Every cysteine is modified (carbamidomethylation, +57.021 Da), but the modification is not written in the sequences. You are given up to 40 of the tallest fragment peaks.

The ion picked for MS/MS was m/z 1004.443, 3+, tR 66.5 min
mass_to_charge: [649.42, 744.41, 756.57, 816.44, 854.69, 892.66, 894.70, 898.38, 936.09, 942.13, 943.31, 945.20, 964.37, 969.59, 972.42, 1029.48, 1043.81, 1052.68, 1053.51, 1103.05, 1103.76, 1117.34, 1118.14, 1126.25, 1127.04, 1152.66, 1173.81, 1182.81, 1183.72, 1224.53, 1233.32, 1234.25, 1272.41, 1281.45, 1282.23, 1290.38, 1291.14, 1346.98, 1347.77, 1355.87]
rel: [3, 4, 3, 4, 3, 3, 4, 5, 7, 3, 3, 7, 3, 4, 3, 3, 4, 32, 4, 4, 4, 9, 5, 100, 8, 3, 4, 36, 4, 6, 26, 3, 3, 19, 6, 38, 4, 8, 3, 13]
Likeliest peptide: STLMNTLFNTTFETEEAS[+27.9949]HHEECVR - speculative; or STLMNTLFNTTFET[+27.9949]EEASHHEECVR - speculative
Neutral mass: 3010.307 Da
Labelled peaks (best match): b7-17 at 744.41, y12^2 at 756.57, y17^2 at 1052.68, y18-18^2 or y18-17^2 at 1117.34, y18^2 at 1126.25, y19^2 at 1182.81, y20^2 at 1233.32, y10 at 1281.45, y21^2 at 1290.38, y22^2 at 1355.87

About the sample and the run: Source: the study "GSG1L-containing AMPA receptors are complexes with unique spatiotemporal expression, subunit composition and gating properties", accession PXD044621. Taxon: Rattus norvegicus. Sample conditions: material: brain membranes; extract: affinity purified protein complexes, in-gel tryptic digest. The digestion used trypsin. Instrument for these spectra: LTQ Orbitrap Elite. The fragment scans are low resolution (about ±0.5 m/z).